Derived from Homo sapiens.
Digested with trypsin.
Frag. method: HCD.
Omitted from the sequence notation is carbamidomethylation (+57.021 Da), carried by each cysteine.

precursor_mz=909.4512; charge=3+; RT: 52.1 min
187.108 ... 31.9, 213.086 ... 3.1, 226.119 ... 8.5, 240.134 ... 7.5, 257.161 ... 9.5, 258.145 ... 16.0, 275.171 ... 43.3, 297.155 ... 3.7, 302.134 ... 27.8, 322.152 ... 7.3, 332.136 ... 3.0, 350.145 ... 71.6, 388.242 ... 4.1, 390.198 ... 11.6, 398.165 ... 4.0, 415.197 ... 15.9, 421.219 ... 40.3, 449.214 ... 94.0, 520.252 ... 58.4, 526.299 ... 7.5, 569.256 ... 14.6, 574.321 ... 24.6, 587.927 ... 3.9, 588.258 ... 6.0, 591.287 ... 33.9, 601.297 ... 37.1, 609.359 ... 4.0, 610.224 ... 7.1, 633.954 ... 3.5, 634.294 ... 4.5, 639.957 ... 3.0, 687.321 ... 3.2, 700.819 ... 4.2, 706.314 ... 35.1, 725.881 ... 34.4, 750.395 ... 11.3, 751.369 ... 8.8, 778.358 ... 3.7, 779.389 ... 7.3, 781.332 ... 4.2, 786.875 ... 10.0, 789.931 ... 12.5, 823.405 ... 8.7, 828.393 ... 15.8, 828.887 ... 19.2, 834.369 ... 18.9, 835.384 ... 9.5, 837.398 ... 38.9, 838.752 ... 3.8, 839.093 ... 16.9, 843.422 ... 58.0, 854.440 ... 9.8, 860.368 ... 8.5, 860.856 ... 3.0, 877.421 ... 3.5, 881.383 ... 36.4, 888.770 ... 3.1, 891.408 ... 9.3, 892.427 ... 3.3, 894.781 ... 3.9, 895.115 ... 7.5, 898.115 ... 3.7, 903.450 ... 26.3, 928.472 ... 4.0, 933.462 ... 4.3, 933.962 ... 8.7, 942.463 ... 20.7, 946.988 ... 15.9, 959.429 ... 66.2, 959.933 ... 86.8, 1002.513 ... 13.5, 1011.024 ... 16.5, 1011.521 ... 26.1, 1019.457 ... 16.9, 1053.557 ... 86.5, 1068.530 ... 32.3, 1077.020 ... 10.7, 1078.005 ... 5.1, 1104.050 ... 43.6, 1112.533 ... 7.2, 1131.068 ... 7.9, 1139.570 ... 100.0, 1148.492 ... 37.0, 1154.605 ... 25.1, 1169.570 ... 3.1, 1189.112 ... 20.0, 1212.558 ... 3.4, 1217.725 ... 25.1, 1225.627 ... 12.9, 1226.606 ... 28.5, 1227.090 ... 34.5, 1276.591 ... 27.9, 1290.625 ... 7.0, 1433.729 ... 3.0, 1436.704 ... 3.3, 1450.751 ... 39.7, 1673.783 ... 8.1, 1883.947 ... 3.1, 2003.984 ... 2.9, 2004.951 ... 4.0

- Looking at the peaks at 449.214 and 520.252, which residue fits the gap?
  The gap equals 71.038 and corresponds to alanine (A), which has a residue mass of 71.037.

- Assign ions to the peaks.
  275.171 y2; 390.198 y3; 574.321 y5; 843.422 y8; 1053.557 y10; 1154.605 y11; 1225.627 y12; 1450.751 y14; 725.881 y14^2; 789.931 y15^2; 854.440 y16^2; 946.988 y18^2; 1011.024 y19^2; 1068.530 y20^2; 1104.050 y21^2; 1139.570 y22^2; 1189.112 y23^2; 838.752 y24^3; 213.086 b2; 350.145 b3; 449.214 b4; 520.252 b5; 591.287 b6; 706.314 b7; 834.369 b8; 891.408 b9; 1019.457 b10; 1148.492 b11; 1276.591 b12; 687.321 b13^2; 786.875 b15^2; 1673.783 b16; 837.398 b16^2; 1883.947 b18; 942.463 b18^2; 1077.020 b21^2; 1112.533 b22^2; 1226.606 b24^2; 1290.625 b25^2; 257.161 y2-18; 258.145 y2-17; 1433.729 y14-17; 2003.984 y19-17; 1002.513 y19-17^2; 1131.068 y22-17^2; 332.136 b3-18; 778.358 b15-17^2; 828.393 b16-18^2; 828.887 b16-17^2; 877.421 b17-17^2; 933.462 b18-18^2; 933.962 b18-17^2; 322.152 a3; 421.219 a4; 903.450 precursor-18^3; 226.119 int(PQ); 297.155 int(PQA); 569.256 int(PGDALD); 1011.521 y19^2 iso1

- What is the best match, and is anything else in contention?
  1. (-17.03)-QTHVAADQGQEKPQATPLPGDALDQK (secure, 99%)